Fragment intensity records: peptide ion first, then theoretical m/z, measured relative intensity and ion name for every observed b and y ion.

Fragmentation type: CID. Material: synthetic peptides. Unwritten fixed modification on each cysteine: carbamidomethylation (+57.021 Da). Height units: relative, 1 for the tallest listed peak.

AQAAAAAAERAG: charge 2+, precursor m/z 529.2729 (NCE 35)
MZ = 200.103 | abundance = 0.12 | annotation = b2; MZ = 271.140 | abundance = 0.13 | annotation = b3
MZ = 303.178 | abundance = 0.13 | annotation = y3; MZ = 342.177 | abundance = 0.13 | annotation = b4
MZ = 413.214 | abundance = 0.21 | annotation = b5; MZ = 429.725 | abundance = 0.02 | annotation = y10 2+
MZ = 432.220 | abundance = 0.25 | annotation = y4; MZ = 456.238 | abundance = 0.92 | annotation = b10 2+
MZ = 484.251 | abundance = 0.28 | annotation = b6; MZ = 491.757 | abundance = 1.00 | annotation = b11 2+
MZ = 493.754 | abundance = 0.03 | annotation = y11 2+; MZ = 503.257 | abundance = 0.37 | annotation = y5
MZ = 555.289 | abundance = 0.23 | annotation = b7; MZ = 574.294 | abundance = 0.35 | annotation = y6
MZ = 626.326 | abundance = 0.20 | annotation = b8; MZ = 645.331 | abundance = 0.34 | annotation = y7
MZ = 716.369 | abundance = 0.28 | annotation = y8; MZ = 755.368 | abundance = 0.13 | annotation = b9
MZ = 787.406 | abundance = 0.17 | annotation = y9; MZ = 858.443 | abundance = 0.36 | annotation = y10
MZ = 911.469 | abundance = 0.08 | annotation = b10

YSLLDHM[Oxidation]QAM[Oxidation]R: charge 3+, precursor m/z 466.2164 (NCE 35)
MZ = 175.119 | abundance = 0.02 | annotation = y1; MZ = 251.103 | abundance = 0.20 | annotation = b2
MZ = 322.154 | abundance = 0.01 | annotation = y2; MZ = 334.646 | abundance = 0.02 | annotation = y5 2+
MZ = 364.187 | abundance = 0.03 | annotation = b3; MZ = 365.182 | abundance = 0.02 | annotation = b6 2+
MZ = 393.191 | abundance = 0.03 | annotation = y3; MZ = 403.176 | abundance = 0.13 | annotation = y6 2+
MZ = 438.700 | abundance = 0.09 | annotation = b7 2+; MZ = 460.689 | abundance = 0.01 | annotation = y7 2+
MZ = 477.271 | abundance = 0.02 | annotation = b4; MZ = 502.729 | abundance = 0.01 | annotation = b8 2+
MZ = 517.231 | abundance = 0.30 | annotation = y8 2+; MZ = 521.250 | abundance = 0.02 | annotation = y4
MZ = 573.773 | abundance = 1.00 | annotation = y9 2+; MZ = 592.298 | abundance = 0.01 | annotation = b5
MZ = 617.289 | abundance = 0.81 | annotation = y10 2+; MZ = 668.285 | abundance = 0.03 | annotation = y5

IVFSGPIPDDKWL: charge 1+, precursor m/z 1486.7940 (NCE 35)
MZ = 446.276 | abundance = 0.02 | annotation = y3; MZ = 504.282 | abundance = 0.01 | annotation = b5
MZ = 561.303 | abundance = 0.06 | annotation = y4; MZ = 601.334 | abundance = 0.03 | annotation = b6
MZ = 714.419 | abundance = 0.34 | annotation = b7; MZ = 773.383 | abundance = 1.00 | annotation = y6
MZ = 811.471 | abundance = 0.04 | annotation = b8; MZ = 886.467 | abundance = 0.02 | annotation = y7
MZ = 926.498 | abundance = 0.15 | annotation = b9; MZ = 983.520 | abundance = 0.17 | annotation = y8
MZ = 1040.541 | abundance = 0.43 | annotation = y9; MZ = 1041.525 | abundance = 0.21 | annotation = b10
MZ = 1127.573 | abundance = 0.29 | annotation = y10; MZ = 1169.620 | abundance = 0.14 | annotation = b11
MZ = 1274.642 | abundance = 0.67 | annotation = y11; MZ = 1355.699 | abundance = 1.00 | annotation = b12
MZ = 1373.710 | abundance = 0.10 | annotation = y12

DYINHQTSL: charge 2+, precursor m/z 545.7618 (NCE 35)
MZ = 219.134 | abundance = 0.37 | annotation = y2; MZ = 279.098 | abundance = 0.28 | annotation = b2
MZ = 320.182 | abundance = 0.06 | annotation = y3; MZ = 386.175 | abundance = 0.03 | annotation = b6 2+
MZ = 392.182 | abundance = 0.13 | annotation = b3; MZ = 406.717 | abundance = 0.18 | annotation = y7 2+
MZ = 436.698 | abundance = 0.09 | annotation = b7 2+; MZ = 448.240 | abundance = 0.11 | annotation = y4
MZ = 480.215 | abundance = 0.74 | annotation = b8 2+; MZ = 488.248 | abundance = 0.19 | annotation = y8 2+
MZ = 506.225 | abundance = 0.15 | annotation = b4; MZ = 585.299 | abundance = 0.11 | annotation = y5
MZ = 643.283 | abundance = 0.09 | annotation = b5; MZ = 699.342 | abundance = 0.47 | annotation = y6
MZ = 771.342 | abundance = 0.15 | annotation = b6; MZ = 812.426 | abundance = 0.45 | annotation = y7
MZ = 872.390 | abundance = 1.00 | annotation = b7; MZ = 959.422 | abundance = 0.46 | annotation = b8

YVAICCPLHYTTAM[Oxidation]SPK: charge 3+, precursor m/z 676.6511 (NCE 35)
MZ = 263.139 | abundance = 0.06 | annotation = b2; MZ = 334.176 | abundance = 0.04 | annotation = b3
MZ = 447.260 | abundance = 0.02 | annotation = b4; MZ = 607.291 | abundance = 0.02 | annotation = b5
MZ = 631.316 | abundance = 0.02 | annotation = y11 2+; MZ = 650.318 | abundance = 0.01 | annotation = y6
MZ = 711.331 | abundance = 0.05 | annotation = y12 2+; MZ = 791.347 | abundance = 0.28 | annotation = y13 2+
MZ = 847.889 | abundance = 0.16 | annotation = y14 2+; MZ = 849.378 | abundance = 0.05 | annotation = b14 2+
MZ = 883.407 | abundance = 1.00 | annotation = y15 2+; MZ = 932.941 | abundance = 0.01 | annotation = y16 2+

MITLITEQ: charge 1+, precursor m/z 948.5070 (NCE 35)
MZ = 346.180 | abundance = 0.10 | annotation = b3; MZ = 377.167 | abundance = 0.07 | annotation = y3
MZ = 459.264 | abundance = 0.38 | annotation = b4; MZ = 490.251 | abundance = 0.17 | annotation = y4
MZ = 572.348 | abundance = 0.90 | annotation = b5; MZ = 603.335 | abundance = 0.13 | annotation = y5
MZ = 673.395 | abundance = 0.47 | annotation = b6; MZ = 704.383 | abundance = 0.32 | annotation = y6
MZ = 802.438 | abundance = 1.00 | annotation = b7; MZ = 817.467 | abundance = 0.62 | annotation = y7

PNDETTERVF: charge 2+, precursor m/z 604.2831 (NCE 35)
MZ = 212.103 | abundance = 0.09 | annotation = b2; MZ = 265.155 | abundance = 0.03 | annotation = y2
MZ = 327.130 | abundance = 0.17 | annotation = b3; MZ = 421.256 | abundance = 0.21 | annotation = y3
MZ = 441.222 | abundance = 0.01 | annotation = y7 2+; MZ = 456.173 | abundance = 0.15 | annotation = b4
MZ = 472.209 | abundance = 0.54 | annotation = b8 2+; MZ = 498.735 | abundance = 0.06 | annotation = y8 2+
MZ = 521.744 | abundance = 1.00 | annotation = b9 2+; MZ = 550.298 | abundance = 0.12 | annotation = y4
MZ = 555.757 | abundance = 0.04 | annotation = y9 2+; MZ = 557.220 | abundance = 0.06 | annotation = b5
MZ = 651.346 | abundance = 0.23 | annotation = y5; MZ = 658.268 | abundance = 0.01 | annotation = b6
MZ = 752.394 | abundance = 0.42 | annotation = y6; MZ = 787.310 | abundance = 0.03 | annotation = b7
MZ = 881.436 | abundance = 0.20 | annotation = y7; MZ = 943.412 | abundance = 0.09 | annotation = b8
MZ = 996.463 | abundance = 0.37 | annotation = y8; MZ = 1042.480 | abundance = 0.05 | annotation = b9
MZ = 1110.506 | abundance = 0.15 | annotation = y9

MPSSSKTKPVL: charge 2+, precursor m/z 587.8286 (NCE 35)
MZ = 229.101 | abundance = 0.06 | annotation = b2; MZ = 316.133 | abundance = 0.04 | annotation = b3
MZ = 328.223 | abundance = 0.10 | annotation = y3; MZ = 403.165 | abundance = 0.01 | annotation = b4
MZ = 456.318 | abundance = 0.28 | annotation = y4; MZ = 472.747 | abundance = 0.05 | annotation = b9 2+
MZ = 473.782 | abundance = 0.20 | annotation = y9 2+; MZ = 490.197 | abundance = 0.02 | annotation = b5
MZ = 522.308 | abundance = 1.00 | annotation = y10 2+; MZ = 557.366 | abundance = 0.08 | annotation = y5
MZ = 618.292 | abundance = 0.07 | annotation = b6; MZ = 685.461 | abundance = 0.03 | annotation = y6
MZ = 719.339 | abundance = 0.02 | annotation = b7; MZ = 847.434 | abundance = 0.17 | annotation = b8
MZ = 859.525 | abundance = 0.07 | annotation = y8; MZ = 946.557 | abundance = 0.14 | annotation = y9
MZ = 1043.609 | abundance = 0.10 | annotation = y10

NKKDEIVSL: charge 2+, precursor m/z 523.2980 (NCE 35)
MZ = 219.134 | abundance = 0.63 | annotation = y2; MZ = 243.145 | abundance = 0.07 | annotation = b2
MZ = 318.202 | abundance = 0.10 | annotation = y3; MZ = 371.240 | abundance = 0.01 | annotation = b3
MZ = 414.235 | abundance = 0.45 | annotation = b7 2+; MZ = 431.286 | abundance = 0.04 | annotation = y4
MZ = 457.751 | abundance = 0.71 | annotation = b8 2+; MZ = 466.277 | abundance = 0.40 | annotation = y8 2+
MZ = 486.267 | abundance = 0.16 | annotation = b4; MZ = 560.329 | abundance = 0.02 | annotation = y5
MZ = 615.310 | abundance = 0.08 | annotation = b5; MZ = 675.356 | abundance = 0.01 | annotation = y6
MZ = 728.394 | abundance = 0.30 | annotation = b6; MZ = 803.451 | abundance = 0.23 | annotation = y7
MZ = 827.462 | abundance = 1.00 | annotation = b7; MZ = 914.494 | abundance = 0.03 | annotation = b8

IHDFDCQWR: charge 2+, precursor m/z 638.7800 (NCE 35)
MZ = 251.150 | abundance = 0.29 | annotation = b2; MZ = 361.198 | abundance = 0.03 | annotation = y2
MZ = 366.177 | abundance = 0.12 | annotation = b3; MZ = 489.257 | abundance = 0.02 | annotation = y3
MZ = 513.246 | abundance = 0.03 | annotation = b4; MZ = 582.238 | abundance = 0.84 | annotation = y8 2+
MZ = 628.273 | abundance = 0.12 | annotation = b5; MZ = 649.287 | abundance = 0.18 | annotation = y4
MZ = 764.314 | abundance = 0.12 | annotation = y5; MZ = 788.303 | abundance = 0.01 | annotation = b6
MZ = 911.383 | abundance = 0.28 | annotation = y6; MZ = 916.362 | abundance = 0.03 | annotation = b7
MZ = 1026.410 | abundance = 1.00 | annotation = y7; MZ = 1102.441 | abundance = 0.03 | annotation = b8